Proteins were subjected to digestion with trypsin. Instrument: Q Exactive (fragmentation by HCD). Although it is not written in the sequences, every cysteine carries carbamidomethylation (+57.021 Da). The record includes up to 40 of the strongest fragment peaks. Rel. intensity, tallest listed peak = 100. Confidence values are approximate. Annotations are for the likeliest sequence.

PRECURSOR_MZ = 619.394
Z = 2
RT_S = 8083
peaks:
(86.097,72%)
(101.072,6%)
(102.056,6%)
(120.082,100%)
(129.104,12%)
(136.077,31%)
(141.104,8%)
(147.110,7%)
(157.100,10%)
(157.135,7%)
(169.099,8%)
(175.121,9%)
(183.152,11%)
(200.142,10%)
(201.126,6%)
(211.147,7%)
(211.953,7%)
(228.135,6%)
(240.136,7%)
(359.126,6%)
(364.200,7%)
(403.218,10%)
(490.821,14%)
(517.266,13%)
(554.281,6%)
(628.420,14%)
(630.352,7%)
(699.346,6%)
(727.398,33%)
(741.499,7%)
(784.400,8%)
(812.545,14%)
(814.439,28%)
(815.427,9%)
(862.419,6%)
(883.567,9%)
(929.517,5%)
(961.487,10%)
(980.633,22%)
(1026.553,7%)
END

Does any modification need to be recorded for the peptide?
No, none.

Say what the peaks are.
175.121 is y1 +R, 628.420 is y5, 741.499 is y6 +I, 812.545 is y7 +A, 883.567 is y8 +A, 980.633 is y9 +P, 490.821 is y9²⁺, 157.100 is b2 +GV, 240.136 is b3-H2O, 129.104 is a2, 86.097 is L/I immonium

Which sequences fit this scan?
1) GVTPAAIINLLR - 99%

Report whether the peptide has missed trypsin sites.
Zero.

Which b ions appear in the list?
b2.

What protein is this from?
5-taurinomethyluridine-[tRNA] synthase subunit MTO1, mitochondrial (MTO1, Q9Y2Z2), residues 673 to 684.